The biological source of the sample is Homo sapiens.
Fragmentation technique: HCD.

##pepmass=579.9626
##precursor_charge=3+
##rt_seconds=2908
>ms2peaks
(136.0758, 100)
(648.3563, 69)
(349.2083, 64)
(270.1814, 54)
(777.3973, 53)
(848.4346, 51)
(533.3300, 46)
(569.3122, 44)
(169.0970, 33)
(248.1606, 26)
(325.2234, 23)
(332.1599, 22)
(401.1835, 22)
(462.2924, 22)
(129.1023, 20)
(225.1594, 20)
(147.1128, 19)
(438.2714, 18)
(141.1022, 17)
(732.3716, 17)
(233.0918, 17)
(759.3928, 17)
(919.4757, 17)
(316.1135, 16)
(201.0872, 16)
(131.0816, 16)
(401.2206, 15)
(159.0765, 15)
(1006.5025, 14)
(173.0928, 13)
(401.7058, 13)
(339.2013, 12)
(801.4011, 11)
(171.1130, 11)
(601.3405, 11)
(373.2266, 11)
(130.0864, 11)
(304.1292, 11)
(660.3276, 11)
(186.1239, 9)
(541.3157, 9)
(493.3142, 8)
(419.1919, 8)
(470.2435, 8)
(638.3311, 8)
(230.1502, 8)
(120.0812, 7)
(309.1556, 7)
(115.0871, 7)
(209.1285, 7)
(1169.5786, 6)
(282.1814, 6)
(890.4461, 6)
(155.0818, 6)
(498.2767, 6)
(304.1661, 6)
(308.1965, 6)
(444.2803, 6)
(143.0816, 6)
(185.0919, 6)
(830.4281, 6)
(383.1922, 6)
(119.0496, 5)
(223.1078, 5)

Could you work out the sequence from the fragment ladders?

Precursor m/z 579.9626 at 3+ works out to 1736.866 Da neutral mass.

Start at 19.018 (water plus a proton) and follow the y series from the C-terminus:
y1 147.1128: +128.0950 = K
y2 248.1606: +101.0478 = T
y3 349.2083: +101.0477 = T
y4 462.2924: +113.0841 = L/I
y5 533.3300: +71.0376 = A
y6 648.3563: +115.0263 = D
y7 777.3973: +129.0410 = E
y8 848.4346: +71.0373 = A
y9 919.4757: +71.0411 = A
y10 1006.5025: +87.0268 = S
y11 1169.5786: +163.0761 = Y
From the final y ion to the full peptide (MH+): 568.29 = a gap that this step does not resolve

Start at 1.007 (a proton) and follow the b series from the N-terminus:
b2 171.1130: +170.1057 = possibly A + V, or G + L/I (order not shown)
b3 270.1814: +99.0684 = V
b4 401.2206: +131.0392 = M
b5 498.2767: +97.0561 = P
b6 569.3122: +71.0355 = A
b7 732.3716: +163.0594 = Y
b9 890.4461: +158.0745 = possibly A + S, or G + T (order not shown)

Reading, N- to C-terminus: {170.1057}VMPAYSAAEDALTTK (unresolved stretches are given as masses). Read L as L or I.

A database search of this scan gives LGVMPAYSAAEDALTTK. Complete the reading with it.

LG weighs 170.106, for the gap of 170.1057.
Peptide mass: 1736.865 Da (calculated).

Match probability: 0.99
Annotation: 115.0871: int. AA-CO | 129.1023: y1-H2O | 130.0864: y1-NH3 | 131.0816: int. SA-CO | 136.0758: imm. Y | 141.1022: int. PA-CO | 143.0816: int. AA | 147.1128: y1 | 159.0765: int. SA | 169.0970: int. PA | 171.1130: b2 | 173.0928: int. AE-CO | 201.0872: int. AE | 230.1502: y2-H2O | 248.1606: y2 | 270.1814: b3 | 316.1135: int. AED | 332.1599: int. PAY | 349.2083: y3 | 373.2266: a4 | 401.2206: b4 | 419.1919: int. PAYS | 444.2803: y4-H2O | 462.2924: y4 | 498.2767: b5 | 533.3300: y5 | 541.3157: a6 | 569.3122: b6 | 648.3563: y6 | 660.3276: y13-H2O²⁺ | 732.3716: b7 | 759.3928: y7-H2O | 777.3973: y7 | 801.4011: b8-H2O | 830.4281: y8-H2O | 848.4346: y8 | 890.4461: b9 | 919.4757: y9 | 1006.5025: y10 | 1169.5786: y11